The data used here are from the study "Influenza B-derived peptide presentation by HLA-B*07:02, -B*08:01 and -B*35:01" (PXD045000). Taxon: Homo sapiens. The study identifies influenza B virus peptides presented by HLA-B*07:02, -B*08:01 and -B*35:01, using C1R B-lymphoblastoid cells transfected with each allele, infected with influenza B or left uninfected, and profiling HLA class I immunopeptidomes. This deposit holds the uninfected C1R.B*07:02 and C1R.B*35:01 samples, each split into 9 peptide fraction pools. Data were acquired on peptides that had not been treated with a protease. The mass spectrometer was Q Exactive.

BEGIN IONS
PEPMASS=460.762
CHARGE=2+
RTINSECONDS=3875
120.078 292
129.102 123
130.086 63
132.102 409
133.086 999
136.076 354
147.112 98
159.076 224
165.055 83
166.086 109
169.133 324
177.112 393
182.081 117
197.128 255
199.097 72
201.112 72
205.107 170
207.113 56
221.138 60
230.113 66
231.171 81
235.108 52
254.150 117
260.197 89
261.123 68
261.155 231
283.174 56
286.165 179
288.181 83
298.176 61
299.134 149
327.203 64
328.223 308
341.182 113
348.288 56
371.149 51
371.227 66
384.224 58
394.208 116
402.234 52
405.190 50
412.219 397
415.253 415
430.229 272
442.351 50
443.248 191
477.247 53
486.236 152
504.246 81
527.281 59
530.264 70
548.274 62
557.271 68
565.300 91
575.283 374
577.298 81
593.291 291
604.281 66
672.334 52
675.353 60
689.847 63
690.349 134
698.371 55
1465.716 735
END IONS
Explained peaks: 132.102 (y1); 412.219 (b5-H2O); 575.283 (b6-H2O); 136.076 (Imm-Y); 328.223 (y3); 593.291 (b6); 430.229 (b5); 159.076 (b2); 299.134 (b4-H2O); 690.349 (b7); 565.300 (a6); 231.171 (y2); 230.113 (b3); 672.334 (b7-H2O); 402.234 (a5)
Rank 1: SAASLYPVL (confident, 99%)
Formula: C43H69N9O13
Calculated mass: 919.5015 Da
Share of listed intensity explained: 32%
Source protein: GPI-anchor transamidase component PIGS (PIGS, Q96S52)
Protein's organism: Homo sapiens